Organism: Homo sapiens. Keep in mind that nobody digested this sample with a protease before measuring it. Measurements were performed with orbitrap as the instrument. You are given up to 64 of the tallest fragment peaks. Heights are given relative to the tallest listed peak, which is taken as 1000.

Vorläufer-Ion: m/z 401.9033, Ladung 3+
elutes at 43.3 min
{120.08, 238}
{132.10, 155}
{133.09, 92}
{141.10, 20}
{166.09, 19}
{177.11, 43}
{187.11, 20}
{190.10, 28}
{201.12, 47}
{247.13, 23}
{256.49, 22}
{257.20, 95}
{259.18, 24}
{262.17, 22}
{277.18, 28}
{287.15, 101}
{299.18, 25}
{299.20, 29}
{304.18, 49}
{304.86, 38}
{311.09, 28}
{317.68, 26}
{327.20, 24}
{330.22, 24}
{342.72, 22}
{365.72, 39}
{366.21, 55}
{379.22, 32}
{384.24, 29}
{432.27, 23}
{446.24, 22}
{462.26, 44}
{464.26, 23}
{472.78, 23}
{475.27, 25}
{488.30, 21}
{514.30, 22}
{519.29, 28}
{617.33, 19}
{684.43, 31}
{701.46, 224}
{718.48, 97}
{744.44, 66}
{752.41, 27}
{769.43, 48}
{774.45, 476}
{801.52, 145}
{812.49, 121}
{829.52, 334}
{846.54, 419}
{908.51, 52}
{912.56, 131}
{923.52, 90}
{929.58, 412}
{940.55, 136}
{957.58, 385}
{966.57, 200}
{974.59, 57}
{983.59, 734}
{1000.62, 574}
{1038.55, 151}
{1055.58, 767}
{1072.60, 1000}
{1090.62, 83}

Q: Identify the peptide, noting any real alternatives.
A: FRKLRQQDL
Posterior probability: 99%
Close rivals: none in contention

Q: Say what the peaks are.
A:
- 132.10: y1
- 247.13: y2
- 304.18: b2
- 432.27: b3
- 701.46: b5
- 829.52: b6
- 957.58: b7
- 1072.60: b8
- 287.15: b2-NH3
- 684.43: b5-NH3
- 342.72: b5-NH3^2
- 812.49: b6-NH3
- 940.55: b7-NH3
- 1055.58: b8-NH3
- 801.52: a6
- 929.58: a7
- 120.08: immonium F

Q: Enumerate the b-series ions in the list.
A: b2, b3, b5, b6, b7 and b8.